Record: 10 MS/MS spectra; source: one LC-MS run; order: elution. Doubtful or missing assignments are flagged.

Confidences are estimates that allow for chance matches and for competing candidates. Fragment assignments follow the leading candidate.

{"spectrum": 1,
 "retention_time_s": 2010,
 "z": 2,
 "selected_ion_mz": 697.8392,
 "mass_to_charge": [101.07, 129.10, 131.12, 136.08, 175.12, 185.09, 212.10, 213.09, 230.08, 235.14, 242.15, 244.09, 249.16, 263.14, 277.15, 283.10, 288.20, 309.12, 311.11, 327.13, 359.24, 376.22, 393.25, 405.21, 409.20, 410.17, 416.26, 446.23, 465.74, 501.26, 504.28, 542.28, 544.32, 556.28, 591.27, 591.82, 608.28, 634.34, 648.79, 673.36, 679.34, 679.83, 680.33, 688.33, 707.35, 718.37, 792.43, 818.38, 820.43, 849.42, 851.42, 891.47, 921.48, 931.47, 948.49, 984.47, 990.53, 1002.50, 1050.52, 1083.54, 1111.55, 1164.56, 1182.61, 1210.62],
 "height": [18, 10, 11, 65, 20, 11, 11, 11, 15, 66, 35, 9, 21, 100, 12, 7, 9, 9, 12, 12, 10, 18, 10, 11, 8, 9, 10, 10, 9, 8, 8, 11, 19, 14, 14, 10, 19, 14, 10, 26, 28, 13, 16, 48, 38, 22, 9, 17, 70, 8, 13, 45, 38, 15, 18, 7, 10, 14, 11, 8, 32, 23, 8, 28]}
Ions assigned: y1 +R (175.12), y2 +L (288.20), y3 +Q (416.26), y4 +Q (544.32), y5 +E (673.36), y6 +F (820.43), y7 +T (921.48), y8 +E (1050.52), y9 +N (1164.56), b2-H2O (212.10), b2-NH3 (213.09), b3-NH3 (327.13), a1 (101.07), precursor-H2O^2+ (688.33)
Rank 1: QTNETFEQQLR isolated at M+1
ID confidence: confident

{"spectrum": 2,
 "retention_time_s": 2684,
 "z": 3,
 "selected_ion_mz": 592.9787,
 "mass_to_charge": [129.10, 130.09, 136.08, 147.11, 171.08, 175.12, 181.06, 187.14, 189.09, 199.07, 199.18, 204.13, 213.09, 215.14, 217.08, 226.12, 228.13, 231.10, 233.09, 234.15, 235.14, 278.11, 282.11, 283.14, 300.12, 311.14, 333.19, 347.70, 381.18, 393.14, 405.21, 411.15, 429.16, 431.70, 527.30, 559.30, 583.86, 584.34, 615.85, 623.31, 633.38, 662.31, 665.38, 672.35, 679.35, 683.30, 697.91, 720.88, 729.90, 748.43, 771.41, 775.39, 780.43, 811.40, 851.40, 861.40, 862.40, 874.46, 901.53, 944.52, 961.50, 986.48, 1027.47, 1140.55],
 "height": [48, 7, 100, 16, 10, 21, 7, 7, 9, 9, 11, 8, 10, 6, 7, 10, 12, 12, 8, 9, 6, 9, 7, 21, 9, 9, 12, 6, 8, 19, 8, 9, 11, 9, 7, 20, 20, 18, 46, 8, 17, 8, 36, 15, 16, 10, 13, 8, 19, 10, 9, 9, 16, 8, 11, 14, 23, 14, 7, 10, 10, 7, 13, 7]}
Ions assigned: y1 +K (147.11), y2 +S (234.15), y3 +M(ox) (381.18), y5 +LE (623.31), y8 +PQL (961.50), y9^2+ +R (559.30), y10^2+ +L (615.85), y11^2+ +V (665.38), y12^2+ +E (729.90), y13^2+ +T (780.43), b2 +ES (217.08), y1-H2O (129.10), y1-NH3 (130.09), y9-CH4SO^2+ (527.30), y11-CH4SO^2+ (633.38), y12-CH4SO^2+ (697.91), y13-CH4SO^2+ (748.43), y13-H2O^2+ (771.41), b2-H2O (199.07), b3-H2O (300.12), b4-H2O (429.16), a2 (189.09)
Rank 1: ESTEVLRPQLLEM(ox)SK isolated at M+1
ID confidence: confident

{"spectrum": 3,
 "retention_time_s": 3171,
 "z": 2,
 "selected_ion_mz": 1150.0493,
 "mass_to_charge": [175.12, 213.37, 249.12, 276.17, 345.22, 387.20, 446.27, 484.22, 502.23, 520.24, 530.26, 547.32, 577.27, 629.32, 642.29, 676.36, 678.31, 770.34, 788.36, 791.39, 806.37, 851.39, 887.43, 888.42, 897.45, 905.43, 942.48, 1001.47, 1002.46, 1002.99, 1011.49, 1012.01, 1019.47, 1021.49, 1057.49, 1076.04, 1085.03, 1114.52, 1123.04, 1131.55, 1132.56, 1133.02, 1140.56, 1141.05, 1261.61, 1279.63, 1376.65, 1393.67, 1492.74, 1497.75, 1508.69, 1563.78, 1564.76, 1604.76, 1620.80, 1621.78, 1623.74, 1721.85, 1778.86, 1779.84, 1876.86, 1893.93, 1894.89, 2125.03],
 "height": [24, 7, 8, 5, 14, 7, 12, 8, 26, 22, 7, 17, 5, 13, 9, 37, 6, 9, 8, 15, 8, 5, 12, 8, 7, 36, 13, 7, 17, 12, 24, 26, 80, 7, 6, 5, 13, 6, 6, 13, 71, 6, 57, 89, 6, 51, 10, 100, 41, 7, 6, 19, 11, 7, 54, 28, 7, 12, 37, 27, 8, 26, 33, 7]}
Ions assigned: y1 +R (175.12), y3 +GI (345.22), y4 +T (446.27), y5 +T (547.32), y6 +E (676.36), y7 +D (791.39), y10 +INN (1132.56), y13 +VNF (1492.74), y14 +A (1563.78), y15 +G (1620.80), y16 +T (1721.85), y17 +G (1778.86), y19^2+ +KD (1011.49), y20^2+ +F (1085.03), b4 (520.24), b5 +G (577.27), b6 +T (678.31), b8 +GA (806.37), b9 +V (905.43), b10 +N (1019.47), b12 +FI (1279.63), b13 +N (1393.67), y18-NH3 (1876.86), y19-NH3^2+ (1002.99), y20-H2O^2+ (1076.04), b3-H2O (387.20), b4-H2O (502.23), b8-H2O (788.36), b9-H2O (887.43), b9-NH3 (888.42), b10-H2O (1001.47), b10-NH3 (1002.46), b12-H2O (1261.61), b13-NH3 (1376.65), b15-H2O (1604.76), a2 (249.12), precursor-H2O^2+ (1140.56), precursor-NH3^2+ (1141.05), int FK (276.17)
Rank 1: EFKDGTGAVNFINNDETTGIR isolated at M+1
ID confidence: confident

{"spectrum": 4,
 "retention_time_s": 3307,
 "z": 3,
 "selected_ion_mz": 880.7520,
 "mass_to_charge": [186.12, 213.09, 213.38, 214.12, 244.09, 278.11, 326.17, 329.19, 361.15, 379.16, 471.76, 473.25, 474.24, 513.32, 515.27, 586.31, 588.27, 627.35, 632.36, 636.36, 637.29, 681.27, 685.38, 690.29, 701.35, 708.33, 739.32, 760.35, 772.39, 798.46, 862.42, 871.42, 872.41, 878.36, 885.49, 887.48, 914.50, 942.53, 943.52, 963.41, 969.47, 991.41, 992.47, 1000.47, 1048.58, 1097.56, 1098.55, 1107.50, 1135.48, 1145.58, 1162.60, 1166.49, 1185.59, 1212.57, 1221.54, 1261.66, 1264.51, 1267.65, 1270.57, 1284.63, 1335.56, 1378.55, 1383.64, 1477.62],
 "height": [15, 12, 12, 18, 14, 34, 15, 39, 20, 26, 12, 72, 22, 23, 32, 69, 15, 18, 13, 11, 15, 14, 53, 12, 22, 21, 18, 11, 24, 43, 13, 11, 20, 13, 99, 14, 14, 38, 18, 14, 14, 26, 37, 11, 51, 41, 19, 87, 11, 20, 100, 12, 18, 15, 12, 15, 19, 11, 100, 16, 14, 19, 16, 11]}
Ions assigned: y3 +GPR (329.19), y4 +W (515.27), y5 +A (586.31), y6 +V (685.38), y7 +L (798.46), y8 +S (885.49), y10 +NY (1162.60), y11 +V (1261.66), b9 (991.41), b11 +GS (1135.48), b12 +E (1264.51), b13 +N (1378.55), b14 +V (1477.62), b14^2+ (739.32), y10-NH3 (1145.58), b13-NH3^2+ (681.27), int GYG (278.11)
Rank 1: SDNRPSNGYGSENVNYSLVAWGPR isolated at M+1
ID confidence: confident

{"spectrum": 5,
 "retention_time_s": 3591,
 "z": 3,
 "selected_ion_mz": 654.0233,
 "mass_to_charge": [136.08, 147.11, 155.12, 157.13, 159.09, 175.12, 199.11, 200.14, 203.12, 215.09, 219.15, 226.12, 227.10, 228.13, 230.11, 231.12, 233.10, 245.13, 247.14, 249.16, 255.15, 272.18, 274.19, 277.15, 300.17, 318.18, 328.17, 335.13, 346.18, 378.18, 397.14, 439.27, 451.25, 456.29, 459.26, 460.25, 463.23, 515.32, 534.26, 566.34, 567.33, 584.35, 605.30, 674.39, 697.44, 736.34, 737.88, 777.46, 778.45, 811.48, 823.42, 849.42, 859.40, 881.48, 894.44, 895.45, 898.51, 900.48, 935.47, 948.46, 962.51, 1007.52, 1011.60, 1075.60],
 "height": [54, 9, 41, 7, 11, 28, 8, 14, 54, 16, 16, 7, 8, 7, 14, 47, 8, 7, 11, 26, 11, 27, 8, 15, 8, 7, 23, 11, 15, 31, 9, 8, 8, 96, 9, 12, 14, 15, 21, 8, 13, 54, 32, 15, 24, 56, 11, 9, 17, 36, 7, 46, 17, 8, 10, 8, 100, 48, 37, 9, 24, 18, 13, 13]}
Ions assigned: y1 +R (175.12), y4 +PAL (456.29), y5 +Q (584.35), y6 +I (697.44), y7 +N (811.48), y8 +S (898.51), y9 +L (1011.60), b2 +VM (231.12), b3 +F (378.18), b9 (948.46), y4-NH3 (439.27), y5-NH3 (567.33), y8-NH3 (881.48), a2 (203.12), int FVA (318.18)
Rank 1: VMFVATANNLSNIQPALR isolated at M+1
ID confidence: confident

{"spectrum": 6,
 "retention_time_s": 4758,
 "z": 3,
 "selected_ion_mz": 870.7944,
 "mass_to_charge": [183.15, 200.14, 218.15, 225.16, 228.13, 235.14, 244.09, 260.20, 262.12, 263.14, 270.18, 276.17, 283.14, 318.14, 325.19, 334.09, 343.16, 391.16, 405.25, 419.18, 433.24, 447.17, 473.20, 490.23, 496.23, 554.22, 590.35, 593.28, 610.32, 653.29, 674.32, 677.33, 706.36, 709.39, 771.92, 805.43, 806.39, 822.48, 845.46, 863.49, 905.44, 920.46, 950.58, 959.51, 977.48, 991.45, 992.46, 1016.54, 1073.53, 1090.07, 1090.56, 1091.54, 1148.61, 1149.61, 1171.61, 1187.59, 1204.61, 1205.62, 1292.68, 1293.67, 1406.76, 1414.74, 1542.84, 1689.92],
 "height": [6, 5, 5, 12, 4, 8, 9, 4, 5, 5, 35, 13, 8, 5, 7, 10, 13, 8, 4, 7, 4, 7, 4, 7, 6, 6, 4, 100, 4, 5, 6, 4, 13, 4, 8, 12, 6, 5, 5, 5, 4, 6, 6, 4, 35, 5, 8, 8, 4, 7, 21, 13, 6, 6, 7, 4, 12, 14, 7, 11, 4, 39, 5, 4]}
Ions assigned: y2 +AK (218.15), y6 (590.35), y9 +SSV (863.49), y12 +GLD (1148.61), y13 +G (1205.62), y14 +S (1292.68), b6 (674.32), b9 +PYG (991.45), y2-H2O (200.14), y9-H2O (845.46), y20-NH3^2+ (959.51), b9 13C (992.46), y12 13C (1149.61), y14 13C (1293.67)
Rank 1: QLMSDVPYGVLLSGGLDSSVTSAIAK isolated at M+2
ID confidence: fairly confident

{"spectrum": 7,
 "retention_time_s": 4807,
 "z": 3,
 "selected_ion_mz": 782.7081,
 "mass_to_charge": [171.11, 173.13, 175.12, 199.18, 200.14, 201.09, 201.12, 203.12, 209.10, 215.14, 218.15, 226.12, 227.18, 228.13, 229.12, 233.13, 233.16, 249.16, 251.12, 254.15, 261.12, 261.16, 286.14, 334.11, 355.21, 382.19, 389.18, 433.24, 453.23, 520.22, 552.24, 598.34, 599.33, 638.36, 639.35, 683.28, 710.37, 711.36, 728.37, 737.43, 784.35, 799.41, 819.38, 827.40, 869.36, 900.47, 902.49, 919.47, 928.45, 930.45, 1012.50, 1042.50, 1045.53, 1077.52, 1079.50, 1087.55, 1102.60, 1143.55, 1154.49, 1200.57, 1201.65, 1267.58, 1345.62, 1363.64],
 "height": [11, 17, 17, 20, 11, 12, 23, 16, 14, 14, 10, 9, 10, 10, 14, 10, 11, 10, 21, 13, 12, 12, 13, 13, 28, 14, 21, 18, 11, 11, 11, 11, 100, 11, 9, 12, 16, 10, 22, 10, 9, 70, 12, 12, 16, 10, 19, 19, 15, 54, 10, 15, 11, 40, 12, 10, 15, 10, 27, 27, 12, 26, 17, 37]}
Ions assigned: y2 +AK (218.15), y3 +H (355.21), y5 +PF (599.33), y6 +E (728.37), y7 +A (799.41), y8 +M (930.45), y9 +F (1077.52), y17^2+ (1042.50), b2 +YP (261.12), b4 +YQ (552.24), b5 +M (683.28), b6 +W (869.36), b9 +LDG (1154.49), b10 +L (1267.58), y2-H2O (200.14), y2-NH3 (201.12), y6-H2O (710.37), y12-NH3 (1345.62), a2 (233.13), int GL (171.11), int AE (201.09), int HA (209.10), int LD (229.12), int LF-CO (233.16), int LF (261.16), int LDG (286.14), int PFH (382.19), int PYQ (389.18), int PFHA (453.23), int PYQM (520.22)
Rank 1: YPYQMWLDGLFMAEPFHAK isolated at M+2
ID confidence: confident

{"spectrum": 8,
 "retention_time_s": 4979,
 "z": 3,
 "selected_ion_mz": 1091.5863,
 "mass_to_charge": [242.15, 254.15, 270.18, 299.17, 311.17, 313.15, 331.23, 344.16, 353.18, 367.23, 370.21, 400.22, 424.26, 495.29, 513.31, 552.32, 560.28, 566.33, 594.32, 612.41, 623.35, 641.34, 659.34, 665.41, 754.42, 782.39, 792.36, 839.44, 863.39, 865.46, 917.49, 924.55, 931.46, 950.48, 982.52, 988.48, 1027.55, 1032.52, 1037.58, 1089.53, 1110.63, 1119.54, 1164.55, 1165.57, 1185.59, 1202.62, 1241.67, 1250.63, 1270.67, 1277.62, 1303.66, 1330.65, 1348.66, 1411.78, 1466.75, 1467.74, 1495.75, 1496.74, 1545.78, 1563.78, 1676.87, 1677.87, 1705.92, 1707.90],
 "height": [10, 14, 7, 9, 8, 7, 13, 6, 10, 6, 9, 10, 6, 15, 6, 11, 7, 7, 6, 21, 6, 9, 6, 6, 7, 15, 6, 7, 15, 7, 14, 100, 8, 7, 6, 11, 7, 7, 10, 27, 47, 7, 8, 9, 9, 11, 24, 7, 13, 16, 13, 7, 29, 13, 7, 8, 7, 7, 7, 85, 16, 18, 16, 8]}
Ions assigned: y3 +LAK (331.23), y6 +PAI (612.41), y9 +PNT (924.55), y10 +W (1110.63), y11 +M (1241.67), y13 +GL (1411.78), b3 +VLG (270.18), b7 (792.36), b8 +A (863.39), b12 (1277.62), b13 +A (1348.66), b13-H2O (1330.65), int GIA (242.15), int GLQ (299.17), int PNT (313.15), int PNTPAI (594.32)
Rank 1: VLGMEFDAPFGIAP(ox)VGLQGLMWPNTPAILAK isolated at M+3
ID confidence: tentative
Also possible: VLGMEFDAPFGIAPVGLQGLM(ox)WPNTPAILAK isolated at M+3 [doubtful]

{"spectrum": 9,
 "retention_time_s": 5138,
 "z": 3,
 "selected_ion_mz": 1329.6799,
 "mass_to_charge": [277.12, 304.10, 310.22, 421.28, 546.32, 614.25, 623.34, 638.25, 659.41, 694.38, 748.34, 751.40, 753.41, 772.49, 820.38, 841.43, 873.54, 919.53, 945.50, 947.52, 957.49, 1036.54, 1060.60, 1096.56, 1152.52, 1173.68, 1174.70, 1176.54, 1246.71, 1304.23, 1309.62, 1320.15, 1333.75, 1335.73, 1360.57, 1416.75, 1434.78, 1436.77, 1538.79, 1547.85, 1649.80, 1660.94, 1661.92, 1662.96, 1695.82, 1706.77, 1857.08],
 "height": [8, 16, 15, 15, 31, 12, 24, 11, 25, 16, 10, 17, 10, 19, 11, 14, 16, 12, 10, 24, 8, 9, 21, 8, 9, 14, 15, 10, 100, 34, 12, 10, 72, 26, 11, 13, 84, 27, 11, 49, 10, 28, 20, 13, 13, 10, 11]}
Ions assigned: y5 (546.32), y6 +L (659.41), y7 +L (772.49), y8 +T (873.54), y11 +PFE (1246.71), y12 +S (1333.75), y13 +T (1434.78), y14 +I (1547.85), y15 +L (1660.94), y17 +PV (1857.08), y25^2+ (1304.23), y13-H2O (1416.75), int FE (277.12), int PVL (310.22), int PPLL (421.28), int PPLLSD (623.34)
Rank 1: YDISTFEMEDFPPLLSDAGPVLITSPFETLLGTQIK isolated at M+2
ID confidence: fairly confident

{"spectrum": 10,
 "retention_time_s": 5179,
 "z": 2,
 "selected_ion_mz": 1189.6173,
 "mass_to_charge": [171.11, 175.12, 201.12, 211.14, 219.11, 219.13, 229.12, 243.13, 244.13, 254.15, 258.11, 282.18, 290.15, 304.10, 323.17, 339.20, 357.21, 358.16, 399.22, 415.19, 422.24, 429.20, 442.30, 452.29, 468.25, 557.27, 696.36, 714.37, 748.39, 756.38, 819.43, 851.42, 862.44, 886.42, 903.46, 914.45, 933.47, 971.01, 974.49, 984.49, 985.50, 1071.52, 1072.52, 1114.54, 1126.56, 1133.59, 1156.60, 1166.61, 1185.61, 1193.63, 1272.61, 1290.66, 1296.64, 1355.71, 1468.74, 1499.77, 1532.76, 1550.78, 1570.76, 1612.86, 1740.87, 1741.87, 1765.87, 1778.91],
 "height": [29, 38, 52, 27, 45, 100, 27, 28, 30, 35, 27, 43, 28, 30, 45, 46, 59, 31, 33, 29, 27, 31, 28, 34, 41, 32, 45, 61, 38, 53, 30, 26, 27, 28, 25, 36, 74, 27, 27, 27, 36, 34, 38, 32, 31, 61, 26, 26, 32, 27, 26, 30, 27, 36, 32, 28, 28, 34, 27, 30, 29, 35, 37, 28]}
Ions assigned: y2 +SL (219.13), b2 +LS (201.12), b4 +VG (357.21), b7 +LED (714.37), b10 +IED (1071.52), y14-NH3 (1532.76), b3-H2O (282.18), b4-H2O (339.20), b5-H2O (452.29), b7-H2O (696.36), b11-H2O (1166.61), b16-NH3^2+ (862.44), b21-NH3^2+ (1114.54), int SVG (244.13), int AFA (290.15), int LED (358.16), int VGLE (399.22), int GLED (415.19), int ADLE (429.20), b10 13C (1072.52)
Rank 1: LSVGLEDIEDLKADLEQAFASL isolated at M+2
ID confidence: leaning
Also possible: LSVGLEDIEDLKADLEQ(deam)AFASL isolated at M+1 [doubtful]

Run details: The sample was obtained from Maribacter sp. MAR_2009_72. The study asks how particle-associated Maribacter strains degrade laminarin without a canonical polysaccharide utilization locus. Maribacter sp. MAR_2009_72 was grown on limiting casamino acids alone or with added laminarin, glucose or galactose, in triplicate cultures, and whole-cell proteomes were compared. Proteins were subjected to digestion with trypsin. The peptide ions were fragmented by HCD; the mass spectrometer was Q Exactive HF.